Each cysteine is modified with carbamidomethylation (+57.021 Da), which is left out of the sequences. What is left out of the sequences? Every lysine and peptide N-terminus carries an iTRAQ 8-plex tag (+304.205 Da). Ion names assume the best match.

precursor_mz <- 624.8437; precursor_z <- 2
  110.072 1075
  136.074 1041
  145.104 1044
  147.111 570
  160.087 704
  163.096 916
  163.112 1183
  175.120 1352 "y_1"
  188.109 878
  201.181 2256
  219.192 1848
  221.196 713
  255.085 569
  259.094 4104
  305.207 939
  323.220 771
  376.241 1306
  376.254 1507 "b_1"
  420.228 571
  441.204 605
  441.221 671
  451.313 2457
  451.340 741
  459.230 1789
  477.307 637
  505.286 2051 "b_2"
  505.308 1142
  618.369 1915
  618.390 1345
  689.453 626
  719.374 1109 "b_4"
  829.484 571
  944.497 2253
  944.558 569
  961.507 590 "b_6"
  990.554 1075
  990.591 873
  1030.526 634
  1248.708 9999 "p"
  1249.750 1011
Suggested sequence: AEVDELLR (high)
Modifications: only the fixed ones
Formula: C47[13C]7H93N14[15N]O18
Calculated mass: 1247.7028 Da
Mass error: -24.0 ppm
Intensity explained: 30%
Bonds covered: 5 of 7
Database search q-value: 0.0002
Neutral mass: 1247.673 Da
Order taken from the database: V3-D4, E5-L6

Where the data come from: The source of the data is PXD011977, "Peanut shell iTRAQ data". This one is from Arachis hypogaea. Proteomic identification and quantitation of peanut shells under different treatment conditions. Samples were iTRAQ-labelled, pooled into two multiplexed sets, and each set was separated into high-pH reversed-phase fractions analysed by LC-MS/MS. Sample conditions: run type: fraction series; material: shell; extract: high-pH reversed-phase peptide fraction; itraq channels: mixed treatment conditions. Protease used: trypsin. The mass spectrometer was TripleTOF 5600.